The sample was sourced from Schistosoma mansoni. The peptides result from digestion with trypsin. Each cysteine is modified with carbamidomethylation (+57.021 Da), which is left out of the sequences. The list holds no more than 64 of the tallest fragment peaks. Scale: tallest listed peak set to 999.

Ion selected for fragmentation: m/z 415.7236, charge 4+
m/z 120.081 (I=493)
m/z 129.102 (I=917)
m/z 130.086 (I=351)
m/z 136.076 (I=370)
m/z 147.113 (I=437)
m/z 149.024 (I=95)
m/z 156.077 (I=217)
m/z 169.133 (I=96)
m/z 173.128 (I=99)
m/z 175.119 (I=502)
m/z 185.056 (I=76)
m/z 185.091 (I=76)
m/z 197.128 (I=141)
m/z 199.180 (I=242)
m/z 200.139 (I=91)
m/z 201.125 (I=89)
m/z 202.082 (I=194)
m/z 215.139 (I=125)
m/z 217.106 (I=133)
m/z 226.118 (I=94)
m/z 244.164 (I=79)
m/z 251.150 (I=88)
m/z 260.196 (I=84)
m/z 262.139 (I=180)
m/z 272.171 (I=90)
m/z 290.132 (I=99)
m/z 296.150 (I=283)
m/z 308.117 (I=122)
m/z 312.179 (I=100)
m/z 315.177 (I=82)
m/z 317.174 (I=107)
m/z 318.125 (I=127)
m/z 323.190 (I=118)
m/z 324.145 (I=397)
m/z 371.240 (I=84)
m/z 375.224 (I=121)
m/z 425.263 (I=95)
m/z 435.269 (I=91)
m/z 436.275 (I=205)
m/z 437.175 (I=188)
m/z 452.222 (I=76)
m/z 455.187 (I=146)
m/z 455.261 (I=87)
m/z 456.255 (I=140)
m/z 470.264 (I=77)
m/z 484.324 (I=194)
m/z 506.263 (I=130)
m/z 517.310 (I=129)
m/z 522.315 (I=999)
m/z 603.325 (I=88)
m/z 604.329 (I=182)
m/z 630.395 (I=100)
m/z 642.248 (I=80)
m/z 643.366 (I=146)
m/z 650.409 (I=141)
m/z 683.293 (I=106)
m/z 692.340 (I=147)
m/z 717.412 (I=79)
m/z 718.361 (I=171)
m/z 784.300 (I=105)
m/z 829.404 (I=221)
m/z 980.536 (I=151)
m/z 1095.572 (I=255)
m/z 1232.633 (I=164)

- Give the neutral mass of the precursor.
  1658.865 Da, from (m/z − 1.00728) × 4.

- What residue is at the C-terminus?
  That is arginine (R).

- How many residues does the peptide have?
  Number of residues: 14.

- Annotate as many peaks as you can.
  - y1+ +R, 175.12
- y2+ +H, 312.18
- y3+ +L, 425.26
- y4+ +P, 522.32
- y5+ +K, 650.41
- y9+, 1095.57
- y10+ +H, 1232.63
- b2+ +IS, 201.13
- a2+, 173.13

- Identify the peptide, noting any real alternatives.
  ISNIHN[Deamidated]GCLKPLHR, probability 95%

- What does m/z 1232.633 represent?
  The ion at m/z 1232.633 is y10+, corresponding to the last 10 residues (HNGCLKPLHR), charge 1+.

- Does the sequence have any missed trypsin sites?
  There are none.

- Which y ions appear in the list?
  y1, y2, y3, y4, y5, y9 and y10.